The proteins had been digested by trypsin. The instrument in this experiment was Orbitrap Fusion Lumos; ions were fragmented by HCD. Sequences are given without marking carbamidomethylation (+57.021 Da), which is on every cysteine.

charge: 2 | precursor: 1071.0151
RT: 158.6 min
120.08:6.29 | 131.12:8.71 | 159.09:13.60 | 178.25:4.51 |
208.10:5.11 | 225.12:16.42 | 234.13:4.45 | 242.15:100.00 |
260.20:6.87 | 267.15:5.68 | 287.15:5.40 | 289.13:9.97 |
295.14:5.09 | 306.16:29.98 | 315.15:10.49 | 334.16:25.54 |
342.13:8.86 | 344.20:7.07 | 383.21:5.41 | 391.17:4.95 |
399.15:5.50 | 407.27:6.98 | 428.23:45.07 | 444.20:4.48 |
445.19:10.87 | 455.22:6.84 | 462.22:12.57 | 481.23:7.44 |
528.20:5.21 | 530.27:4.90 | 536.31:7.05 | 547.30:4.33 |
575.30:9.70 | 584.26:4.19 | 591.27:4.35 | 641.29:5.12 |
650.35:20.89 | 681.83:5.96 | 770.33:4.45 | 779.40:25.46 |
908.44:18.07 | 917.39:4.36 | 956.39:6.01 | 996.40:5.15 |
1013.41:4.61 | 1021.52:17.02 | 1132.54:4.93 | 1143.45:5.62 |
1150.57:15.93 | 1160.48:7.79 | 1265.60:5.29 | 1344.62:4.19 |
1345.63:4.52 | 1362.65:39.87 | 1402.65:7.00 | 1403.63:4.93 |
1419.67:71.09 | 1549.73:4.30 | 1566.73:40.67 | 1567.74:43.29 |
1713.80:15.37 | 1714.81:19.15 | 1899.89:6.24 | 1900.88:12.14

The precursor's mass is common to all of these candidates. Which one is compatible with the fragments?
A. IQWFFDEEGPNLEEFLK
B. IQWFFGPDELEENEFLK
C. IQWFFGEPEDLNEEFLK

Final answer: B, IQWFFGPDELEENEFLK. Matches (b and y ions) = 10 for A, 18 for B and 14 for C.

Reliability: secure, 99%
Fragment annotation: 120.08 = F immonium | 159.09 = W immonium | 225.12 = b2-NH3 | 242.15 = b2 | 260.20 = y2 | 267.15 = int(FF-CO) | 287.15 = int(QW-CO) | 295.14 = int(FF) | 306.16 = int(WF-CO) | 315.15 = int(QW) | 334.16 = int(WF) | 342.13 = int(PDE) | 399.15 = int(GPDE) | 407.27 = y3 | 428.23 = b3 | 455.22 = int(PDEL) | 462.22 = int(QWF) | 481.23 = int(WFF) | 536.31 = y4 | 547.30 = a4 | 575.30 = b4 | 584.26 = int(PDELE) | 650.35 = y5 | 681.83 = y11++ | 779.40 = b6 | 908.44 = y7 | 1021.52 = y8 | 1150.57 = y9 | 1265.60 = y10 | 1344.62 = b11-H2O | 1345.63 = b11-H2O iso1 | 1362.65 = b11 | 1402.65 = y12-NH3 | 1419.67 = y12 | 1566.73 = y13 | 1567.74 = y13 iso1 | 1713.80 = y14 | 1714.81 = y14 iso1 | 1899.89 = y15 | 1900.88 = y15 iso1